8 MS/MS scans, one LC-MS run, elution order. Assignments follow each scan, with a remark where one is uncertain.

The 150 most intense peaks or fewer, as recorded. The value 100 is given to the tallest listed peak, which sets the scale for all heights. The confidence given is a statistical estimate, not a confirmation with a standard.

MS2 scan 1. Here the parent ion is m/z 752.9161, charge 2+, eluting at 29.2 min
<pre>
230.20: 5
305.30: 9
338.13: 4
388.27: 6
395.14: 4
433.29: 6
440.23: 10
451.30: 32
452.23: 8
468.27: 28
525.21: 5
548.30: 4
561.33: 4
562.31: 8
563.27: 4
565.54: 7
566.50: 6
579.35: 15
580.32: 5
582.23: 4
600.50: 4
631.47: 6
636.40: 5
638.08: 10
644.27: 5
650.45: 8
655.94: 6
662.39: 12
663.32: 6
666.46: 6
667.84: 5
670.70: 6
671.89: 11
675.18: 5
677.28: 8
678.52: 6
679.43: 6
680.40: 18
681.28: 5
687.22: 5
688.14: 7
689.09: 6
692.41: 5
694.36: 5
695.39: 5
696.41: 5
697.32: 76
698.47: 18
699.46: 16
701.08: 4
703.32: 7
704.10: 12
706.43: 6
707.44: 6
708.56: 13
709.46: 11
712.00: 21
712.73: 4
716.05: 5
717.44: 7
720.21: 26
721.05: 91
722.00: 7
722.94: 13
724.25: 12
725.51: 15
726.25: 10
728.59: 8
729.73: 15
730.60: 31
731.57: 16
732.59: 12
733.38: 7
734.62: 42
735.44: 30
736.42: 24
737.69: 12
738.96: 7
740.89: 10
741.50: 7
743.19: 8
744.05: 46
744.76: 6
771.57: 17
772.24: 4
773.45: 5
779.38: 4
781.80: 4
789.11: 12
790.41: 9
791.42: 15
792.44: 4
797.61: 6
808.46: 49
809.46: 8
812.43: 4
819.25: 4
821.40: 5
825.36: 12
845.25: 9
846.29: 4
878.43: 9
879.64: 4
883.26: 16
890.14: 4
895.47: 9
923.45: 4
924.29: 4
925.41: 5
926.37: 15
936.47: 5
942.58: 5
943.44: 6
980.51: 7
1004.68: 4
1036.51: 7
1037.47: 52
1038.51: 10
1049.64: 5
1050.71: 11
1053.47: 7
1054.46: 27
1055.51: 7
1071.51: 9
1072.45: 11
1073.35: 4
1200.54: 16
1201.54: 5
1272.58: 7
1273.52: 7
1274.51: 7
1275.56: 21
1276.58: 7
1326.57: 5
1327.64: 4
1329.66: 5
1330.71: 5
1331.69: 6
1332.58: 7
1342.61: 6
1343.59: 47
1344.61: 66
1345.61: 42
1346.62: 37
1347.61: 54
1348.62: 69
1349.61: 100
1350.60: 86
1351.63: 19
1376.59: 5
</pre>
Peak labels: 433.29 = y1-H2O, 440.23 = a1, 451.30 = y1, 452.23 = y1 isotope, 468.27 = b1, 525.21 = b2, 561.33 = y2-H2O, 562.31 = y2-NH3, 563.27 = y2-NH3 isotope, 579.35 = y2, 580.32 = y2 isotope, 582.23 = b3, 662.39 = y3-H2O, 680.40 = y3, 681.28 = y3 isotope, 697.32 = b4, 698.47 = b4 isotope, 744.05 = parent-H2O^2+, 790.41 = y4-H2O, 791.42 = y4-NH3, 792.44 = y4-NH3 isotope, 808.46 = y4, 809.46 = y4 isotope, 825.36 = b5, 923.45 = y5, 926.37 = b6, 980.51 = y6, 1036.51 = b7-H2O, 1037.47 = y7, 1038.51 = y7 isotope, 1054.46 = b7, 1055.51 = b7 isotope
ID: [TMTpro]-YGGDQTQK[TMTpro], near certain, 99%

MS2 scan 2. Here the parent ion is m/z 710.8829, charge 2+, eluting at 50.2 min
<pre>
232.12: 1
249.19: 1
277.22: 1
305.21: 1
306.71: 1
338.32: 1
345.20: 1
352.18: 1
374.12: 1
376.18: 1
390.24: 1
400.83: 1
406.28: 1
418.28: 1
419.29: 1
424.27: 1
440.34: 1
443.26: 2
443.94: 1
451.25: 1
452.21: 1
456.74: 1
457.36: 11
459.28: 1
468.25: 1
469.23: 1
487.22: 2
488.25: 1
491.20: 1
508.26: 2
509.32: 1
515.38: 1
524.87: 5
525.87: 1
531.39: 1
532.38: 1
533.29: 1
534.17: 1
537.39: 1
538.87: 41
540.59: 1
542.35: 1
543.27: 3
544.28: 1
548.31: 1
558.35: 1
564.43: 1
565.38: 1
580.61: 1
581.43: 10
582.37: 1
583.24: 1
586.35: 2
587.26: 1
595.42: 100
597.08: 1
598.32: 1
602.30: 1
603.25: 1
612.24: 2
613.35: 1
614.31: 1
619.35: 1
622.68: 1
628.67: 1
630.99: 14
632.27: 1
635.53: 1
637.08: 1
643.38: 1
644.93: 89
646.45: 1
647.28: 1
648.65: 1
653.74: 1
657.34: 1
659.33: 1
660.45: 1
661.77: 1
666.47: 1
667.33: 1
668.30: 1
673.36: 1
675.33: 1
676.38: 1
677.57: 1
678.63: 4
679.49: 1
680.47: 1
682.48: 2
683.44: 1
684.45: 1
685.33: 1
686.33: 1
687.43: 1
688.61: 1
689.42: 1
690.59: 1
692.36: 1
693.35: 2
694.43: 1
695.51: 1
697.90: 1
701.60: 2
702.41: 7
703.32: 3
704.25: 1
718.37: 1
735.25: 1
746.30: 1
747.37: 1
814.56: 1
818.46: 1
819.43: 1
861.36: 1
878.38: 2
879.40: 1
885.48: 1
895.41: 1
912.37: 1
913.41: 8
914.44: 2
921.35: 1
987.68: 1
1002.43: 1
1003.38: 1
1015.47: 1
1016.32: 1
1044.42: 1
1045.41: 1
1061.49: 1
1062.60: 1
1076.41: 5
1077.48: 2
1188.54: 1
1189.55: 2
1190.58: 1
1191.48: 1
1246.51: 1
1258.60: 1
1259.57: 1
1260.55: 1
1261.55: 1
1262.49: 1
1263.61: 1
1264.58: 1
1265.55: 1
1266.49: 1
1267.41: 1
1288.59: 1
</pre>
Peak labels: 457.36 = b5^2+, 508.26 = y4, 509.32 = y4 isotope, 538.87 = b6^2+, 543.27 = b2, 544.28 = b2 isotope, 595.42 = b7^2+, 644.93 = b8^2+, 703.32 = b3, 704.25 = b3 isotope, 913.41 = b5, 914.44 = b5 isotope, 1076.41 = b6, 1077.48 = b6 isotope, 1189.55 = b7, 1190.58 = b7 isotope
ID: [TMTpro]-THC[Carbamidomethyl]PIYLVN, near certain, 99%

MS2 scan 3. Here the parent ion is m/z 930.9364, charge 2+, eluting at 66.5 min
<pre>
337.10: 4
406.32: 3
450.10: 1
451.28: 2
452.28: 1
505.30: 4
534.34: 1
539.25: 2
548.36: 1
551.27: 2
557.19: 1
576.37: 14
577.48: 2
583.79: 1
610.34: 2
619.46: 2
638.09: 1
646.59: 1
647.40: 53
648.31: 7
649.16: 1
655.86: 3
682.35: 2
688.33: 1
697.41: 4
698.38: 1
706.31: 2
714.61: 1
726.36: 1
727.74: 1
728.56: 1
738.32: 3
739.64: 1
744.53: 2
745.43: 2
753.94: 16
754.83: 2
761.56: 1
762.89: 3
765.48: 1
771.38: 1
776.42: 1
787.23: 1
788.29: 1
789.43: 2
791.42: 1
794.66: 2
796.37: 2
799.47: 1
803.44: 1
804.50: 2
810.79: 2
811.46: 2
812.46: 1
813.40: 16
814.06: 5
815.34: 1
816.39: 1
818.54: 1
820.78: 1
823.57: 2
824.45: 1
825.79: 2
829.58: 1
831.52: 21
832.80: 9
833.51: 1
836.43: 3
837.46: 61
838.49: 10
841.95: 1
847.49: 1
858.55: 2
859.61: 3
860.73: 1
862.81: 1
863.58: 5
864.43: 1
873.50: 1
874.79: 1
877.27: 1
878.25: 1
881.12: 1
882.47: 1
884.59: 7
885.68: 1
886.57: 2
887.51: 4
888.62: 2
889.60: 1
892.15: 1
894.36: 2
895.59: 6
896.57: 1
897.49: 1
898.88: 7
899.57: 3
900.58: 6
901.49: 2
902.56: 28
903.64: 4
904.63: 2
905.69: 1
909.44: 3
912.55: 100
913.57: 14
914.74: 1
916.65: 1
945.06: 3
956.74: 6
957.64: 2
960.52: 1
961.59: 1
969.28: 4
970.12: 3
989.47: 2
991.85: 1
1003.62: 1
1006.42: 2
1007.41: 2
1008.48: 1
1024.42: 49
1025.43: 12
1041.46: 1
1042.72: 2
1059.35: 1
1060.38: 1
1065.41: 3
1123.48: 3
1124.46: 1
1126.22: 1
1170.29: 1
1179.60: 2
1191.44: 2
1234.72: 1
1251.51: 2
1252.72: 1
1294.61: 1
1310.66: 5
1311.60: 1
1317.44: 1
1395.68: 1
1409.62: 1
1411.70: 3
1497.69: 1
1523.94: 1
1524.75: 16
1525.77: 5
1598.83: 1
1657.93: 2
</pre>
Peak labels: 337.10 = y3, 682.35 = y6, 738.32 = b4, 796.37 = y7, 837.46 = b5, 838.49 = b5 isotope, 909.44 = y8-H2O, 1024.42 = y9, 1025.43 = y9 isotope, 1065.41 = b7, 1123.48 = y10, 1124.46 = y10 isotope, 1179.60 = b8, 1251.51 = y11, 1310.66 = b9, 1311.60 = b9 isotope, 1411.70 = b10, 1524.75 = b11, 1525.77 = b11 isotope
ID: [TMTpro]-M[Oxidation]SAQVPMNMTITGC[Carbamidomethyl], near certain, 99%

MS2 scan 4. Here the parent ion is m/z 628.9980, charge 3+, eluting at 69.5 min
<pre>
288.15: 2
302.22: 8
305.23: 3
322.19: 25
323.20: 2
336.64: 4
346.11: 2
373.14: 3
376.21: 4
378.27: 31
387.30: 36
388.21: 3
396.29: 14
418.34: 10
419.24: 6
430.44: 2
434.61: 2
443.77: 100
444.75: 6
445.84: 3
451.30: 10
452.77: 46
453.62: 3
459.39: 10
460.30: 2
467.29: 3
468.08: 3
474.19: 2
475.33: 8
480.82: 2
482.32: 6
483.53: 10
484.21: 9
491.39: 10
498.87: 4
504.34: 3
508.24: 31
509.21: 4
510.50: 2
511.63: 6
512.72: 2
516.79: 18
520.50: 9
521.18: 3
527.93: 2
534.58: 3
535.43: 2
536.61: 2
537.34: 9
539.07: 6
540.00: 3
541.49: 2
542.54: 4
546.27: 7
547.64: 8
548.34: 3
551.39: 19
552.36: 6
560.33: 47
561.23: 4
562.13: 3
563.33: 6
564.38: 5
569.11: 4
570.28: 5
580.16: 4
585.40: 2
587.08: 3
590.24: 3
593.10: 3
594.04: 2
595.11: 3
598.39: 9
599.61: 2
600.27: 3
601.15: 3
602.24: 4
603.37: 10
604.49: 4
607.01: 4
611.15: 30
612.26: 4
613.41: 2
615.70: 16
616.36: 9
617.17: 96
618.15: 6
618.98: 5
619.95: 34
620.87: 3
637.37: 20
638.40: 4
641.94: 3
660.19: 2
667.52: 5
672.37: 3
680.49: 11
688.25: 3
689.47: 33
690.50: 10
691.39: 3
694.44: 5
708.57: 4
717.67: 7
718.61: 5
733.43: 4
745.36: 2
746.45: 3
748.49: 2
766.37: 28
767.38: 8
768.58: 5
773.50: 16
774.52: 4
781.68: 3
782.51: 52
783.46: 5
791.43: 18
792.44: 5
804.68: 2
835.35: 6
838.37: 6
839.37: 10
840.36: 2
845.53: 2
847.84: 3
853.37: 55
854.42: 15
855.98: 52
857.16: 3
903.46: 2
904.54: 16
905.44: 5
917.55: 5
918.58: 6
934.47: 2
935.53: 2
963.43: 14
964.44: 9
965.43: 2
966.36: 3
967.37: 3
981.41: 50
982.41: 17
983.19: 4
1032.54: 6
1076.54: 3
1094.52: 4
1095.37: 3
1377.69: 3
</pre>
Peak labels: 302.22 = b3^2+, 322.19 = y2, 376.21 = b1, 396.29 = b5^2+, 418.34 = y6-H2O^2+, 443.77 = b6-H2O^2+, 452.77 = b6^2+, 475.33 = b2, 491.39 = y7^2+, 508.24 = y3, 509.21 = y3 isotope, 516.79 = b7^2+, 551.39 = b8-H2O^2+, 560.33 = b8^2+, 585.40 = b3-H2O, 598.39 = y9^2+, 603.37 = b3, 604.49 = b3 isotope, 637.37 = y4, 638.40 = y4 isotope, 672.37 = b4-H2O, 680.49 = b10-H2O^2+, 689.47 = b10^2+, 766.37 = y5, 767.38 = y5 isotope, 773.50 = b11-H2O^2+ or b5-H2O, 782.51 = b11^2+, 791.43 = b5, 792.44 = b5 isotope, 853.37 = y6, 854.42 = y6 isotope, 855.98 = b12^2+, 904.54 = b6, 905.44 = b6 isotope, 963.43 = y7-H2O, 964.44 = y7-H2O isotope, 981.41 = y7, 982.41 = y7 isotope, 1032.54 = b7, 1094.52 = y8, 1095.37 = y8 isotope, 1377.69 = b10
ID: [TMTpro]-AVQSTLQSEEWFR, near certain, 99%

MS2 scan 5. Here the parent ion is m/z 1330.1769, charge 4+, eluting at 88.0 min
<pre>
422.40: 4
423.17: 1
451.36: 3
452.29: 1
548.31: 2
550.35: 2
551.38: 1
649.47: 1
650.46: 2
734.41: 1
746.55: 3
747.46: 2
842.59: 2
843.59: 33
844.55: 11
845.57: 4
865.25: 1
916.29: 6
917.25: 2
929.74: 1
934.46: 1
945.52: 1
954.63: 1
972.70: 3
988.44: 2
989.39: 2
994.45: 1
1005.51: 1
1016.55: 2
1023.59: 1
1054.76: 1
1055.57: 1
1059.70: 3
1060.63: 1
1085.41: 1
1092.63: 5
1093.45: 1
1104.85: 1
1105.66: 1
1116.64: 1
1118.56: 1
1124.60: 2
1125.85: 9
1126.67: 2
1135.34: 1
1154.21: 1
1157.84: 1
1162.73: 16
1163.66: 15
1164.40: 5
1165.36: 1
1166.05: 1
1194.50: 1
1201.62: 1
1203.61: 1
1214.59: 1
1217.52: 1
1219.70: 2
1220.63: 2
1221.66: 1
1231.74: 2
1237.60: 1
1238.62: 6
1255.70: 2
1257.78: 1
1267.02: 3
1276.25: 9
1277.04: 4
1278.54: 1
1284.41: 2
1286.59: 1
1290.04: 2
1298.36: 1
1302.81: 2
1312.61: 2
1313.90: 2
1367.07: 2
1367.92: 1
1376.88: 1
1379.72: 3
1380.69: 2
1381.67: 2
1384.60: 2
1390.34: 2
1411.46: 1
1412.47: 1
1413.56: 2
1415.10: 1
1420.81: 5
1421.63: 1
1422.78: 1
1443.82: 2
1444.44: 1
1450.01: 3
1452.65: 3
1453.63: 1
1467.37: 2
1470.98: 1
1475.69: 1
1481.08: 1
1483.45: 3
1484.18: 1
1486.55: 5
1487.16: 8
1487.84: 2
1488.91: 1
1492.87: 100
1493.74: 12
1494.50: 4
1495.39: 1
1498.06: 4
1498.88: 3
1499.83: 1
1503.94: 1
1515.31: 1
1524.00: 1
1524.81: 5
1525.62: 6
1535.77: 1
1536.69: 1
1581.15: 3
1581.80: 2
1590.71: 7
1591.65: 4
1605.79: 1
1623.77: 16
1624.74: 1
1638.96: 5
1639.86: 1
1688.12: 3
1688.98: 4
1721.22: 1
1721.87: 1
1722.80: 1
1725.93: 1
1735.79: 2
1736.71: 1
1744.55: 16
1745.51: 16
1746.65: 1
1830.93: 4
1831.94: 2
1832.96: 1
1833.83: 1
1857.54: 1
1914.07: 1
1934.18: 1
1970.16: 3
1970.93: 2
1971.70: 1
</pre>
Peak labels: 422.40 = y5^2+, 451.36 = y1, 452.29 = y1 isotope, 746.55 = y4, 747.46 = y4 isotope, 843.59 = y5, 844.55 = y5 isotope, 916.29 = y13^2+, 1059.70 = y7, 1060.63 = y7 isotope, 1125.85 = b25^3+, 1162.73 = b15^2+, 1219.70 = y8, 1220.63 = y8 isotope, 1276.25 = b29^3+, 1302.81 = y20-H2O^2+, 1379.72 = y9, 1380.69 = y9 isotope, 1452.65 = b10, 1453.63 = b10 isotope, 1492.87 = y10, 1493.74 = y10 isotope, 1498.06 = y24^2+, 1688.12 = b25^2+, 1744.55 = b26^2+, 1830.93 = y13, 1831.94 = y13 isotope, 1970.16 = b30^2+
ID: [TMTpro]-QDMGEEAEEEPQK[TMTpro]VN[Deamidated]GEVSHVDIDVLPQIIC[Carbamidomethyl]C[Carbamidomethyl]SEPPVVK[TMTpro], very likely, 95%

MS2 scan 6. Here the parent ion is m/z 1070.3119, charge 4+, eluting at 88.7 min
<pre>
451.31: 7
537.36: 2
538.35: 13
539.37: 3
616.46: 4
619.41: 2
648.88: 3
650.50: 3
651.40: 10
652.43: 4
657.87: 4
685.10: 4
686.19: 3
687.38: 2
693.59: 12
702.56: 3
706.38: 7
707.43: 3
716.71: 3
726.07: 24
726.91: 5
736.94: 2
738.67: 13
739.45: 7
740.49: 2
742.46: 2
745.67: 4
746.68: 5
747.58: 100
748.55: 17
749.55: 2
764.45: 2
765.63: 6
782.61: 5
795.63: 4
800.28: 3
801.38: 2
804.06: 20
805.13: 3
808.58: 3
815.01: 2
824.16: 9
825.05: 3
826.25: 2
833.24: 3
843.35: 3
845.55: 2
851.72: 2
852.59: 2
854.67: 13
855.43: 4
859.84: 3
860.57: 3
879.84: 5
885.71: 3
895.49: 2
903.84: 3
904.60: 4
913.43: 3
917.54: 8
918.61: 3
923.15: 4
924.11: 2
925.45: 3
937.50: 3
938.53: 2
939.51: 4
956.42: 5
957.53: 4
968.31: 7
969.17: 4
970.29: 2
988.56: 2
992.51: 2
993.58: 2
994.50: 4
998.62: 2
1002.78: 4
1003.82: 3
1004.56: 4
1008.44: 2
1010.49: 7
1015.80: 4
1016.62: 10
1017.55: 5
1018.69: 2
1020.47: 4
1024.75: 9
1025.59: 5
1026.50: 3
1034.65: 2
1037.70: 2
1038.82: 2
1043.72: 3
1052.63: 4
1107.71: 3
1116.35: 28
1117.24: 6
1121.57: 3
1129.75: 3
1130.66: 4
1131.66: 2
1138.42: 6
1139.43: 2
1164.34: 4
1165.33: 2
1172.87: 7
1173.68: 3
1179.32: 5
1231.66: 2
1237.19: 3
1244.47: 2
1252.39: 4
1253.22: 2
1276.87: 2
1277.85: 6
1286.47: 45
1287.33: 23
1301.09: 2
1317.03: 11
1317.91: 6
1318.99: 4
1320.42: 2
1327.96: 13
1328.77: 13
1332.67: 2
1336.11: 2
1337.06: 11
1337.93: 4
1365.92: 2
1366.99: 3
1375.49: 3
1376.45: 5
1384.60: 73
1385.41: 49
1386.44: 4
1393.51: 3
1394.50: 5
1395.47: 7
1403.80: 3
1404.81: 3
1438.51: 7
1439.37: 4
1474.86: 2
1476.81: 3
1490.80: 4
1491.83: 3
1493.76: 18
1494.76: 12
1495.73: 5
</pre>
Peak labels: 451.31 = y1, 538.35 = y2, 539.37 = y2 isotope, 619.41 = b3, 651.40 = y3, 652.43 = y3 isotope, 706.38 = b4, 707.43 = b4 isotope, 747.58 = y10^2+, 804.06 = y11^2+, 808.58 = y4, 824.16 = b14^2+, 854.67 = y12^2+, 917.54 = b6, 918.61 = b6 isotope, 937.50 = y5, 938.53 = y5 isotope, 1016.62 = b7, 1017.55 = b7 isotope, 1024.75 = y15^2+, 1116.35 = b19^2+, 1130.66 = b8, 1131.66 = b8 isotope, 1231.66 = b9, 1286.47 = b22^2+, 1317.03 = y20^2+, 1327.96 = b23-H2O^2+, 1332.67 = b10, 1337.06 = b23^2+, 1384.60 = b24-H2O^2+, 1403.80 = b11, 1404.81 = b11 isotope, 1490.80 = b12, 1491.83 = b12 isotope, 1493.76 = y10, 1494.76 = y10 isotope
ID: [TMTpro]-INSSPNVNTTASGVEDLNIIQVTIPDDDNER[Deamidated]LSK[TMTpro], likely, 70%; or [TMTpro]-INSSPNVNTTASGVEDLNIIQVTIPDDDN[Deamidated]ERLSK[TMTpro], long shot, 15%
Same sequence; the site is what is uncertain.

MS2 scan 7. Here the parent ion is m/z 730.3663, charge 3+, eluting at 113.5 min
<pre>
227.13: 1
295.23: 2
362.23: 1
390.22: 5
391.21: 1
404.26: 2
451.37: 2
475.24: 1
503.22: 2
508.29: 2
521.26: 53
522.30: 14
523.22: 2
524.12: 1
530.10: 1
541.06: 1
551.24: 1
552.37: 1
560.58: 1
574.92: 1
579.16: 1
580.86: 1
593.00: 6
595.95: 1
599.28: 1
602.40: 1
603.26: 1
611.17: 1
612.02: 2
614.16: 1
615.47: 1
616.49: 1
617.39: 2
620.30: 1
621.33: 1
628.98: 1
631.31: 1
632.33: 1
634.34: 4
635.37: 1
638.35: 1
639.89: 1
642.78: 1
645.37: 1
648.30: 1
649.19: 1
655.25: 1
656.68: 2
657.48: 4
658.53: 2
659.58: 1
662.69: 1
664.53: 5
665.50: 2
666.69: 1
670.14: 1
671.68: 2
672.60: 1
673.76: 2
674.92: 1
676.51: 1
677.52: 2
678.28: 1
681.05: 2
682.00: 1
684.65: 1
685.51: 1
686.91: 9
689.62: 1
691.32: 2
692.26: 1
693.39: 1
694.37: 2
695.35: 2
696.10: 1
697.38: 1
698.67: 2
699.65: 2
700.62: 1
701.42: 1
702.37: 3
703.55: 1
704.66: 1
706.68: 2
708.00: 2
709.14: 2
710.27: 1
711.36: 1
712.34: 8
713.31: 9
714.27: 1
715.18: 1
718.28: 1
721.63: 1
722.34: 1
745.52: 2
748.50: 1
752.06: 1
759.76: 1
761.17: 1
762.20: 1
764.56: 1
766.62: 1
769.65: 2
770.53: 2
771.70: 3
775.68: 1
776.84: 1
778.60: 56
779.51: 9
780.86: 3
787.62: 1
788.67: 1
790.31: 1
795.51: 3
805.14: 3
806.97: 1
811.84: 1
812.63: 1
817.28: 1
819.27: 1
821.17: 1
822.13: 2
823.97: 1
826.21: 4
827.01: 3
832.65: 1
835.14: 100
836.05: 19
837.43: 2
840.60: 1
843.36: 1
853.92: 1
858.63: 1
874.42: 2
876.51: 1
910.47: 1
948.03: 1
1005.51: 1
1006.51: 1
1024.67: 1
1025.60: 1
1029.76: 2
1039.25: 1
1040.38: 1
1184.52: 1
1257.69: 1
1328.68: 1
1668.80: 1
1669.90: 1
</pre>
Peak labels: 404.26 = b1, 521.26 = y4, 522.30 = y4 isotope, 593.00 = b7^2+, 634.34 = y5, 635.37 = y5 isotope, 657.48 = b8^2+, 664.53 = b3, 665.50 = b3 isotope, 713.31 = b9-H2O^2+ or b9-NH3^2+, 769.65 = b10-H2O^2+, 778.60 = b10^2+, 795.51 = b4, 826.21 = b11-H2O^2+, 835.14 = b11^2+, 1029.76 = b14^2+
ID: [TMTpro]-VFIMDNC[Carbamidomethyl]EELIPEYL, very likely, 90%

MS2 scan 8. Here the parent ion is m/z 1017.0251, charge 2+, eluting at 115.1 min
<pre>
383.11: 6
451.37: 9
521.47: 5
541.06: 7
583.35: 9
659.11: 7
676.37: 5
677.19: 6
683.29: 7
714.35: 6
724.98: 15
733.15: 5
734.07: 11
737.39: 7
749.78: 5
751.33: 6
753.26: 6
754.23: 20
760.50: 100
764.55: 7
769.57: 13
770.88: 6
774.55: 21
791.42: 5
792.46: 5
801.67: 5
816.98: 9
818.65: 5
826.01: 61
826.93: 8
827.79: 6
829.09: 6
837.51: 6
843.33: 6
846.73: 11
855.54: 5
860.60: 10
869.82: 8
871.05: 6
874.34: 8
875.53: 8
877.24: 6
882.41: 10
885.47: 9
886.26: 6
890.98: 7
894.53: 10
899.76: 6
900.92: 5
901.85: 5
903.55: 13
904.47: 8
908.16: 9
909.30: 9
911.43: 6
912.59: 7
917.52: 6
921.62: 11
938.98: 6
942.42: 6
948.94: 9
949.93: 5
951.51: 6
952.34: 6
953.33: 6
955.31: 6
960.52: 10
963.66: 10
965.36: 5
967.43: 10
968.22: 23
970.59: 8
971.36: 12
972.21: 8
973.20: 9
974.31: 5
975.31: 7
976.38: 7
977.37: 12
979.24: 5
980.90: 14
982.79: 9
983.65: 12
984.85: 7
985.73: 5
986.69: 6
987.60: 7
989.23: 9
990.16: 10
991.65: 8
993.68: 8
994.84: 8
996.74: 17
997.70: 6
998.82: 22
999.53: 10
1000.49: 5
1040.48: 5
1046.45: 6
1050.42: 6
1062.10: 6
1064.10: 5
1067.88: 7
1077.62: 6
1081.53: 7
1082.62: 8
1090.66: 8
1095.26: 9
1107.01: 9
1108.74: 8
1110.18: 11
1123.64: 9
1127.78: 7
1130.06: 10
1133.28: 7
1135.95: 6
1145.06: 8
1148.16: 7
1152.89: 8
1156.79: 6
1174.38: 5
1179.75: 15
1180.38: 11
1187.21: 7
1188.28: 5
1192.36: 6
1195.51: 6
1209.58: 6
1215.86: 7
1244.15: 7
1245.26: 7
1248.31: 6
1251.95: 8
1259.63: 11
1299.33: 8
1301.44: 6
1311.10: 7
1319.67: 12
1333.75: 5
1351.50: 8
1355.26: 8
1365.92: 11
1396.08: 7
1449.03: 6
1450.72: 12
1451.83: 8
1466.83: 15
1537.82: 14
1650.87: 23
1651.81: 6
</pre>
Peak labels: 774.55 = b5, 903.55 = b6-H2O, 904.47 = b6-H2O isotope, 921.62 = b6, 1179.75 = b8, 1259.63 = y11, 1365.92 = b10, 1466.83 = b11, 1537.82 = b12, 1650.87 = b13, 1651.81 = b13 isotope
ID: [TMTpro]-SLLGVFEEDATAISNY, very likely, 90%

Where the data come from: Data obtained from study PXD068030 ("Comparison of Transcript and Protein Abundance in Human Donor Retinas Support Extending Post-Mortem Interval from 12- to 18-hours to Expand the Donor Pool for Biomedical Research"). Origin (species): Homo sapiens. The digestion used trypsin. Spectra were recorded on Orbitrap Eclipse using CID fragmentation. Low-resolution MS/MS; allow 0.5 m/z on fragment masses.